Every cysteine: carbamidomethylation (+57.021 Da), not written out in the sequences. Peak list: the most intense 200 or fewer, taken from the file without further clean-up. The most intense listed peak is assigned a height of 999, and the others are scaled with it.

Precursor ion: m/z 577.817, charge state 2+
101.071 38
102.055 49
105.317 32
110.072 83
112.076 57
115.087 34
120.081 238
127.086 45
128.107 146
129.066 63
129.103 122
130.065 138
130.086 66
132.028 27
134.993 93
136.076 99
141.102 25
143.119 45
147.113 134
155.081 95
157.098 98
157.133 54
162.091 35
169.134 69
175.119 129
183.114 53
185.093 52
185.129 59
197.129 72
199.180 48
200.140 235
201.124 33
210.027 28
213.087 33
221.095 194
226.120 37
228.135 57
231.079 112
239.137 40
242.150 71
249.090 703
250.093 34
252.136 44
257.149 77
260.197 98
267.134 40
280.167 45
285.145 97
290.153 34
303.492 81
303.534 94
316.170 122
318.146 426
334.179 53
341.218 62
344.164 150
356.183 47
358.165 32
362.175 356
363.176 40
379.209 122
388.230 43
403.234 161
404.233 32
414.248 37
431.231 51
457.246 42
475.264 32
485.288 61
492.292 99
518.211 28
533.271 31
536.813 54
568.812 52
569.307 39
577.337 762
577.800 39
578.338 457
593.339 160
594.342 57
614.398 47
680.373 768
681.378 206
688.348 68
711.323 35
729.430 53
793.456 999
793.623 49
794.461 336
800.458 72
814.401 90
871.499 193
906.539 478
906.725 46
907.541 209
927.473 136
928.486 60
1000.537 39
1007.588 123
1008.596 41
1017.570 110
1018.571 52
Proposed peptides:
1) M[Oxidation]TILSTLGFR (0.99)
Formula: C51H87N13O15S; Calculated mass: 1153.6165 Da; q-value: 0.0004; Protein: Homoserine dehydrogenase (KB449_07850, A0ABT6TDU3); Location: 206-215; Observed mass: 1153.619 Da; Residues whose order the peaks leave open: G8-F9
Labelled peaks:
m/z 120.08: imm(F)
m/z 175.12: y1
m/z 183.11: internal LS-18
m/z 185.09: b2-64
m/z 201.12: internal LS
m/z 221.10: a2
m/z 231.08: b2-18
m/z 249.09: b2
m/z 250.09: b2 M+1
m/z 334.18: a3
m/z 344.16: b3-18
m/z 362.18: b3
m/z 363.18: b3 M+1
m/z 379.21: y3
m/z 388.23: y7-18(2+)
m/z 457.25: b4-18
m/z 492.29: y4
m/z 568.81: precursor-18(2+)
m/z 569.31: precursor-17(2+)
m/z 593.34: y5
m/z 594.34: y5 M+1
m/z 680.37: y6
m/z 681.38: y6 M+1
m/z 793.46: y7
m/z 794.46: y7 M+1
m/z 906.54: y8
m/z 907.54: y8 M+1
m/z 1007.59: y9
m/z 1008.60: y9 M+1

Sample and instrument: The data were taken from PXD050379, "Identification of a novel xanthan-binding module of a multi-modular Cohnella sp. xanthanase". The sample was sourced from Cohnella sp. Sample conditions: strain: 56 VKM B-36720; genome: JAZDQE000000000; material: culture supernatant (secretome); extract: in-gel tryptic digest. Proteolytic enzyme: trypsin. MS instrument: Q Exactive HF | fragmentation: HCD.